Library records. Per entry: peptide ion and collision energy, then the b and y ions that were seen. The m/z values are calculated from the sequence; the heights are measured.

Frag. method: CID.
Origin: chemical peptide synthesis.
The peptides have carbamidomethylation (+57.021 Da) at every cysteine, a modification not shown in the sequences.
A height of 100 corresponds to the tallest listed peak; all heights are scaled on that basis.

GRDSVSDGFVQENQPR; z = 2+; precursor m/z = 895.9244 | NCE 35
[
272.17|1 (y2+)
329.16|3 (b3+)
387.67|1 (b8++)
400.23|1 (y3+)
416.19|1 (b4+)
461.21|1 (b9++)
509.26|1 (y8++)
510.74|1 (b10++)
514.27|8 (y4+)
515.26|2 (b5+)
595.28|1 (y10++)
602.29|2 (b6+)
639.29|1 (b12++)
643.32|3 (y5+)
688.33|1 (y12++)
696.31|1 (b13++)
717.32|77 (b7+)
760.34|1 (b14++)
771.37|4 (y6+)
774.34|1 (b8+)
789.36|1 (y14++)
867.41|1 (y15++)
870.44|4 (y7+)
921.41|2 (b9+)
1017.51|2 (y8+)
1020.47|3 (b10+)
1074.53|100 (y9+)
1148.53|3 (b11+)
1189.56|4 (y10+)
1276.59|7 (y11+)
1277.58|10 (b12+)
1375.66|2 (y12+)
1391.62|3 (b13+)
1462.69|8 (y13+)
1519.68|5 (b14+)
1577.72|3 (y14+)
1616.73|1 (b15+)
]

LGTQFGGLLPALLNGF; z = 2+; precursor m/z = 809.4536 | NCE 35
[
272.16|1 (b3+)
337.15|1 (y3+)
400.22|2 (b4+)
450.23|3 (y4+)
547.29|11 (b5+)
563.32|2 (y5+)
604.31|1 (b6+)
634.36|4 (y6+)
661.33|11 (b7+)
731.41|27 (y7+)
774.41|36 (b8+)
844.49|7 (y8+)
887.50|100 (b9+)
984.55|2 (b10+)
1014.60|3 (y10+)
1055.59|11 (b11+)
1071.62|1 (y11+)
1168.67|30 (b12+)
1218.69|1 (y12+)
1281.76|11 (b13+)
]

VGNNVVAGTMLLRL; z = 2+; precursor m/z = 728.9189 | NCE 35
[
271.14|1 (b3+)
288.20|7 (y2+)
385.18|5 (b4+)
401.29|7 (y3+)
402.24|1 (y7++)
484.25|16 (b5+)
487.30|1 (y9++)
514.37|9 (y4+)
583.32|10 (b6+)
593.85|1 (y11++)
645.41|9 (y5+)
650.87|2 (y12++)
654.36|100 (b7+)
663.37|28 (b13++)
679.38|3 (y13++)
711.38|20 (b8+)
746.46|6 (y6+)
803.48|43 (y7+)
812.43|2 (b9+)
874.52|53 (y8+)
943.47|3 (b10+)
973.59|71 (y9+)
1056.55|4 (b11+)
1072.65|7 (y10+)
1169.63|6 (b12+)
1186.70|2 (y11+)
1300.74|1 (y12+)
1325.74|1 (b13+)
1357.76|1 (y13+)
]

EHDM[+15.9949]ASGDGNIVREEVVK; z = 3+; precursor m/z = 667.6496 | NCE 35
[
246.18|3 (y2+)
265.09|1 (b4++)
267.11|5 (b2+)
302.17|1 (y5++)
344.12|1 (b6++)
345.25|3 (y3+)
372.63|1 (b7++)
380.22|1 (y6++)
382.14|2 (b3+)
429.76|1 (y7++)
430.15|1 (b8++)
474.29|3 (y4+)
486.30|4 (y8++)
529.17|2 (b4+)
543.32|1 (y9++)
571.83|41 (y10++)
572.22|31 (b11++)
600.21|2 (b5+)
603.33|4 (y5+)
629.34|4 (y11++)
657.85|28 (y12++)
687.24|1 (b6+)
699.81|1 (b13++)
701.37|56 (y13++)
736.89|48 (y14++)
759.44|1 (y6+)
764.33|2 (b14++)
810.41|33 (y15++)
828.85|3 (b15++)
858.50|2 (y7+)
859.29|8 (b8+)
867.92|100 (y16++)
878.38|4 (b16++)
916.31|1 (b9+)
927.92|7 (b17++)
971.59|1 (y8+)
1030.35|1 (b10+)
1085.63|1 (y9+)
1142.65|1 (y10+)
1143.44|1 (b11+)
1242.51|1 (b12+)
1257.68|1 (y11+)
]

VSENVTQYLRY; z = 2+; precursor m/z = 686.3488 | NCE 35
[
316.15|1 (b3+)
338.18|53 (y2+)
422.22|1 (y6++)
430.19|13 (b4+)
451.27|21 (y3+)
529.26|31 (b5+)
593.30|8 (y9++)
595.81|100 (b10++)
614.33|47 (y4+)
630.31|5 (b6+)
636.81|5 (y10++)
742.39|27 (y5+)
758.37|13 (b7+)
843.44|96 (y6+)
921.43|8 (b8+)
942.50|12 (y7+)
1034.52|23 (b9+)
1056.55|13 (y8+)
1185.59|6 (y9+)
1190.62|3 (b10+)
1272.62|3 (y10+)
]

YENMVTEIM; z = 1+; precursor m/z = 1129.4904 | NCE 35
[
392.18|1 (y3+)
407.16|4 (b3+)
493.23|2 (y4+)
538.20|5 (b4+)
592.30|8 (y5+)
637.27|22 (b5+)
723.34|2 (y6+)
738.31|7 (b6+)
837.38|2 (y7+)
867.36|44 (b7+)
966.43|1 (y8+)
980.44|100 (b8+)
]

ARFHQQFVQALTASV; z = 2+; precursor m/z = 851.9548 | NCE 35
[
276.16|1 (y3+)
375.21|1 (b3+)
377.20|2 (y4+)
458.23|2 (b7++)
490.29|3 (y5+)
507.77|3 (b8++)
512.27|7 (b4+)
561.32|3 (y6+)
571.80|19 (b9++)
607.31|69 (b10++)
640.33|8 (b5+)
663.86|69 (b11++)
689.38|7 (y7+)
714.38|76 (b12++)
738.39|1 (y13++)
749.90|62 (b13++)
768.39|10 (b6+)
788.45|4 (y8+)
793.42|100 (b14++)
816.44|3 (y14++)
915.46|11 (b7+)
935.52|1 (y9+)
1014.53|32 (b8+)
1063.58|2 (y10+)
1142.59|19 (b9+)
1191.64|2 (y11+)
1213.62|16 (b10+)
1326.71|19 (b11+)
1328.70|2 (y12+)
1427.75|1 (b12+)
1475.76|1 (y13+)
1498.79|1 (b13+)
]

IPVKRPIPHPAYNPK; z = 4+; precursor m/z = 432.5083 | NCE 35
[
147.11|1 (y1+)
198.81|1 (b5+++)
211.14|1 (b2+)
231.16|1 (b6+++)
244.17|1 (y2+)
261.14|1 (y4++)
268.85|1 (b7+++)
276.15|1 (y7+++)
297.71|1 (b5++)
310.21|1 (b3+)
345.18|23 (y6++)
346.89|1 (b9+++)
358.21|1 (y3+)
378.54|1 (y10+++)
379.24|1 (b10+++)
402.78|1 (b7++)
402.92|1 (b11+++)
413.71|1 (y7++)
438.31|1 (b4+)
451.30|1 (b8++)
457.27|1 (b12+++)
462.24|1 (y8++)
473.27|2 (y12+++)
495.29|1 (b13+++)
506.30|15 (y13+++)
518.78|1 (y9++)
519.83|20 (b9++)
521.27|2 (y4+)
538.65|100 (y14+++)
567.31|1 (y10++)
592.31|1 (y5+)
594.41|1 (b5+)
603.88|1 (b11++)
645.36|1 (y11++)
685.41|1 (b12++)
689.36|3 (y6+)
691.46|1 (b6+)
709.41|1 (y12++)
742.43|1 (b13++)
758.94|1 (y13++)
804.55|1 (b7+)
826.42|1 (y7+)
901.60|1 (b8+)
923.47|1 (y8+)
1038.66|1 (b9+)
]

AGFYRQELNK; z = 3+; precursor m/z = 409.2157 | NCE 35
[
129.07|5 (b2+)
131.08|1 (y2++)
147.11|1 (y1+)
252.14|1 (y4++)
261.16|1 (y2+)
276.13|3 (b3+)
298.15|2 (b5++)
316.17|1 (y5++)
362.18|2 (b6++)
374.24|3 (y3+)
394.22|6 (y6++)
426.70|1 (b7++)
439.20|1 (b4+)
475.76|29 (y7++)
483.25|1 (b8++)
503.28|2 (y4+)
540.27|4 (b9++)
549.29|100 (y8++)
577.80|74 (y9++)
595.30|1 (b5+)
631.34|1 (y5+)
723.36|1 (b6+)
787.44|1 (y6+)
852.40|1 (b7+)
950.51|1 (y7+)
965.48|1 (b8+)
]

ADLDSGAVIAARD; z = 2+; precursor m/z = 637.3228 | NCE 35
[
187.07|1 (b2+)
290.15|12 (y2+)
300.16|4 (b3+)
358.21|1 (y7++)
361.18|27 (y3+)
415.18|10 (b4+)
430.24|1 (y9++)
432.22|68 (y4+)
487.75|1 (y10++)
502.21|10 (b5+)
544.29|15 (y11++)
545.30|68 (y5+)
559.24|6 (b6+)
570.80|100 (b12++)
601.80|1 (y12++)
630.27|6 (b7+)
644.37|32 (y6+)
715.41|11 (y7+)
729.34|43 (b8+)
772.43|24 (y8+)
842.43|46 (b9+)
859.46|22 (y9+)
913.46|25 (b10+)
974.49|15 (y10+)
984.50|13 (b11+)
1087.57|2 (y11+)
1140.60|1 (b12+)
1202.60|1 (y12+)
]